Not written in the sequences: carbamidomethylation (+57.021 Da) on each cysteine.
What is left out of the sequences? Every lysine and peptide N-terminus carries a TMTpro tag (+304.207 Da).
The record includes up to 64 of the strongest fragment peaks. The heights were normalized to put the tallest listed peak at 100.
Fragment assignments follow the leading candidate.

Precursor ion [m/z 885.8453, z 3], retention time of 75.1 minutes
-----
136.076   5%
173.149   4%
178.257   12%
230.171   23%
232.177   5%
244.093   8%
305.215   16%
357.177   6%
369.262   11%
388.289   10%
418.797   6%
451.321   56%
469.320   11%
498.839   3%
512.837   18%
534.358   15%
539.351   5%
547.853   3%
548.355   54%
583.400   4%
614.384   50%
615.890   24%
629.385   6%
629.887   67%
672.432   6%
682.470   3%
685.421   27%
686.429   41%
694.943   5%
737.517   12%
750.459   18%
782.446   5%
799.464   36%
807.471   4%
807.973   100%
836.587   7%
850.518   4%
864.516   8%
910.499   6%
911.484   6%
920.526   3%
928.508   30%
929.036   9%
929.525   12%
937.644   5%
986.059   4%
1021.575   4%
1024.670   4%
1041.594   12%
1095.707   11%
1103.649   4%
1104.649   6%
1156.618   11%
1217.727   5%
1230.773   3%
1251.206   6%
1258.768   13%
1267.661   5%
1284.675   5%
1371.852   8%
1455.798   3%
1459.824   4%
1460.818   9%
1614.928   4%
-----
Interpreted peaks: y1 = 451.321; y2 = 614.384; y3 = 685.421; y4 = 799.464; y5 = 928.508; y6 = 1041.594; y7 = 1156.618; y8 = 1284.675; b1 = 737.517; b1^2 = 369.262; b2 = 836.587; b2^2 = 418.797; b3^2 = 469.320; b4 = 1024.670; b4^2 = 512.837; b5 = 1095.707; b5^2 = 548.355; b6 = 1258.768; b6^2 = 629.887; b7 = 1371.852; b7^2 = 686.429; b8^2 = 750.459; b9 = 1614.928; b9^2 = 807.973; b10^2 = 864.516; b11^2 = 929.036; b12^2 = 986.059; b13^2 = 1021.575; y5-H2O = 910.499; y5-NH3 = 911.484; y8-NH3 = 1267.661; b5-H2O^2 = 539.351; b11-NH3^2 = 920.526; a6 = 1230.773; int. QD = 244.093; int. LQD = 357.177; immonium Y = 136.076; cleaved tag = 305.215
Candidates, best first:
* KVTSAYLQDIENAYK 99%
Formula: C102[13C]21H198N22[15N]6O35; Theoretical neutral mass: 2654.5101 Da; Cleavage: one end was not made by the enzyme; Stretches of unproven order: none

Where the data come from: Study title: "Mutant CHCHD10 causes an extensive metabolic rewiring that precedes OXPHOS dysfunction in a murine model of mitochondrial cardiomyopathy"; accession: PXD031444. Source organism: Mus musculus. Experimental condition: material: heart. The peptides result from digestion with trypsin. Precursors were fragmented using HCD; instrument: Orbitrap Fusion Lumos.